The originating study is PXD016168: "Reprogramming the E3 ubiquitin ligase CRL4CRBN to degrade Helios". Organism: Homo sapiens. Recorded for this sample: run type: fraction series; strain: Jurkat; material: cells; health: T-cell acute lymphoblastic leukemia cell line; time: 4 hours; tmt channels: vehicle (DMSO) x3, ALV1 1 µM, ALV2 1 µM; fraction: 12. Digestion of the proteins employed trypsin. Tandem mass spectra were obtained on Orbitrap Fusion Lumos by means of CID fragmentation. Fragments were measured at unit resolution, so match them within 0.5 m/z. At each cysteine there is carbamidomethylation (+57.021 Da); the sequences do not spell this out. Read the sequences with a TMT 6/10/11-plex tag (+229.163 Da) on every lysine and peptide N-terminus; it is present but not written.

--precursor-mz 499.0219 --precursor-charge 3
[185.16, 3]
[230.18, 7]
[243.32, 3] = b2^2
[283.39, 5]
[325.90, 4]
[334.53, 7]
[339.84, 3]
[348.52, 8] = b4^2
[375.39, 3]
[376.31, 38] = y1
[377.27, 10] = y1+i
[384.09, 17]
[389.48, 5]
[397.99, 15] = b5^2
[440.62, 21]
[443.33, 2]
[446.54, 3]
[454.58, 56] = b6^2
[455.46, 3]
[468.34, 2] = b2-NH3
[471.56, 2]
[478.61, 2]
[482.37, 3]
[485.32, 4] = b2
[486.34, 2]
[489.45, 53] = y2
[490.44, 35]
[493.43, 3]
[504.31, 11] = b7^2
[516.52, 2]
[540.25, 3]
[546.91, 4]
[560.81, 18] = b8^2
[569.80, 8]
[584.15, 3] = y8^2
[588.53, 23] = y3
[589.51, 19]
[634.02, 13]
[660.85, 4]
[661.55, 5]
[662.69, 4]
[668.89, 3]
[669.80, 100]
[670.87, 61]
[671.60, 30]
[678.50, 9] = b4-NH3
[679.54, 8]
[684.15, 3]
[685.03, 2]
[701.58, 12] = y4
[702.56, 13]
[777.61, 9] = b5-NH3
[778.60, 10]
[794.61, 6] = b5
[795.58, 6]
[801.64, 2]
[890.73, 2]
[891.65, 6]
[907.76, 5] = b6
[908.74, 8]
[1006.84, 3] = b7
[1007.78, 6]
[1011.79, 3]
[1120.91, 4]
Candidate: VRPLVLVIK
ID confidence: confident
Formula: C66[13C]8H133N15[15N]2O14
Precursor error: +0.8 ppm
Intensity explained: 39%
Cleavages seen: 7 of 8
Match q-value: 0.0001
Protein match: Poly(A) RNA polymerase GLD2 (TENT2, Q6PIY7)
Taxon: Homo sapiens
Measured neutral mass: 1494.044 Da
Stretches of unproven order: P3-L4